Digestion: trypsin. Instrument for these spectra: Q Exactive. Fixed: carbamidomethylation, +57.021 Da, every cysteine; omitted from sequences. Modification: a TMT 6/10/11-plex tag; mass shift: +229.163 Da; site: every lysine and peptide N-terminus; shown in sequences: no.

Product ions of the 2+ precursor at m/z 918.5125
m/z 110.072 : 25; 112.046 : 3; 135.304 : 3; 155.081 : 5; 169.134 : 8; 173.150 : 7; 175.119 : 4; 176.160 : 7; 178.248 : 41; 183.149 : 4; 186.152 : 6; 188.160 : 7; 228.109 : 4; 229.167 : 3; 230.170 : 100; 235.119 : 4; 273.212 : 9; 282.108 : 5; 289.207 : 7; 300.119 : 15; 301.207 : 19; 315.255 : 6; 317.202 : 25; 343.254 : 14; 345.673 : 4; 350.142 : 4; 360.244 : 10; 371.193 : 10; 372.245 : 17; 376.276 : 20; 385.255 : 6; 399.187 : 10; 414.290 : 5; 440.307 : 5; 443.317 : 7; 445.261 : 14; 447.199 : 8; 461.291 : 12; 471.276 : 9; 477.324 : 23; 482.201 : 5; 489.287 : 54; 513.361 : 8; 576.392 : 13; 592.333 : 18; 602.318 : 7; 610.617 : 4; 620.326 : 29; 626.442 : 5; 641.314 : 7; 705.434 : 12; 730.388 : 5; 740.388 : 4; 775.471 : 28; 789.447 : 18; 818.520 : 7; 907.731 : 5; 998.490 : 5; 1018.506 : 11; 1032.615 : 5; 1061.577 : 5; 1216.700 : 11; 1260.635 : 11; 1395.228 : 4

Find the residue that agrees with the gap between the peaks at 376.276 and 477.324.
The difference is 101.048, which corresponds to threonine (T), residue mass 101.048.

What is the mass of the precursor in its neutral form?
1835.010 Da, where the mass equals 2 times (m/z − 1.00728).

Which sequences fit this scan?
SATMPSDVLEVTK [99%]

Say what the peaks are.
376.276 -> y1, 477.324 -> y2, 576.392 -> y3, 705.434 -> y4, 818.520 -> y5, 1032.615 -> y7, 1216.700 -> y9, 317.202 -> b1, 489.287 -> b3, 620.326 -> b4, 1018.506 -> b8, 1260.635 -> b10, 471.276 -> b3-H2O, 602.318 -> b4-H2O, 289.207 -> a1, 360.244 -> a2, 461.291 -> a3, 592.333 -> a4, 282.108 -> internal PSD-H2O, 300.119 -> internal PSD, 399.187 -> internal PSDV, 641.314 -> internal PSDVLE, 230.170 -> whole tag

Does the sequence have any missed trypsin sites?
The peptide contains none.

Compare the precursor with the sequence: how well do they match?
Computed m/z 918.5131, giving -0.6 ppm error.